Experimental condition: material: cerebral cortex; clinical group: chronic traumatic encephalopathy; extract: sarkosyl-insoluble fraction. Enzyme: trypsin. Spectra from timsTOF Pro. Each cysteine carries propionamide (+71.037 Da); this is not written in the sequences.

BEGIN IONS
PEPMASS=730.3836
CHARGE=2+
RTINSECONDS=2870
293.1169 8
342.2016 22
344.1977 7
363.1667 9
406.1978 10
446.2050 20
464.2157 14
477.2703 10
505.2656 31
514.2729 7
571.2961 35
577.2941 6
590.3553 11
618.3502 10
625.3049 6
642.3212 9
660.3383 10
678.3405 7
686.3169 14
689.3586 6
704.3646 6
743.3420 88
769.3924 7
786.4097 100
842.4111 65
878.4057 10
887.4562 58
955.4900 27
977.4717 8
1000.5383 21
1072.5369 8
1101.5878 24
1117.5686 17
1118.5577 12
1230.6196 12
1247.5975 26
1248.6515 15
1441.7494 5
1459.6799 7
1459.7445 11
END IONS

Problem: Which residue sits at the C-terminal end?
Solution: R, that is, arginine.

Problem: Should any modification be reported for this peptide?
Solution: No, nothing to report.

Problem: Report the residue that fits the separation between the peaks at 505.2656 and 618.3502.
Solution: That is a gap of 113.0846, so it matches leucine or isoleucine (L/I) (residue mass 113.0841).

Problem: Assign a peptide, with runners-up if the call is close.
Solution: IVEYLVGDGPQNR
Estimated probability: 99%

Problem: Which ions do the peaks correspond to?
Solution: [(342.2016, "b3"), (363.1667, "y7-H2O++"), (406.1978, "EYL internal"), (477.2703, "a4"), (505.2656, "b4"), (514.2729, "y4"), (571.2961, "y5"), (590.3553, "a5"), (618.3502, "b5"), (686.3169, "y6"), (743.3420, "y7"), (842.4111, "y8"), (955.4900, "y9"), (1118.5577, "y10"), (1247.5975, "y11"), (1459.7445, "parent")]

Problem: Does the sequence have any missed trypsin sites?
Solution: Zero missed sites.